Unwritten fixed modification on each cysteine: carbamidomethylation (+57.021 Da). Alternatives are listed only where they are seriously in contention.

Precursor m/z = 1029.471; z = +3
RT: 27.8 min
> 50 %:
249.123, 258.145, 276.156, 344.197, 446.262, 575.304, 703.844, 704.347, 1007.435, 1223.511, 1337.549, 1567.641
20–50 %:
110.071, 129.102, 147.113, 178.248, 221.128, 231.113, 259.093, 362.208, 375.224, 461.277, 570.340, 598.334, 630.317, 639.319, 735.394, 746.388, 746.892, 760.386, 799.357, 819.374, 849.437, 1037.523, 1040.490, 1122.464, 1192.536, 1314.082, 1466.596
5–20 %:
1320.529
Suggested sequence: FTIVHHNNGKEEITENTDGMDEEAVEK (prob. 0.99)
Molecular formula: C129H200N36O50S
Calculated monoisotopic mass: 3085.3935 Da
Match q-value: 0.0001
Precursor neutral mass: 3085.391 Da
Matched peaks: y_1 +K (147.113), y_2 +E (276.156), y_3 +V (375.224), y_4 +A (446.262), y_5 +E (575.304), y_6 +E (704.347), y_7 +D (819.374), y_9 +GM (1007.435), y_10 +D (1122.464), y_11 +T (1223.511), y_12 +N (1337.549), y_13 +E (1466.596), y_14 +T (1567.641), b_2 +FT (249.123), b_3 +I (362.208), b_4 +V (461.277), b_5 +H (598.334), b_6 +H (735.394), b_7 +N (849.437), b_11^2 (639.319), b_12^2 +E (703.844), b_13^2 +I (760.386), b_18^2 (1040.490), y_1-H2O (129.102), y_2-H2O (258.145), y_12-NH3 (1320.529), b_2-H2O (231.113), b_3-H2O (344.197), b_11-H2O^2 (630.317), a_2 (221.128), a_5 (570.340), EE internal (259.093), H immonium (110.071)

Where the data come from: Species sampled: Prevotella intermedia ATCC 25611 = DSM 20706. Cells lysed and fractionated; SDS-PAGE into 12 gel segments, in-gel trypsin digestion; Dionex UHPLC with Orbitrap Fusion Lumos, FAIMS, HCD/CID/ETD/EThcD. Sample conditions: strain: ATCC 25611. Cleavage enzyme: trypsin. The instrument used was Orbitrap Fusion Lumos.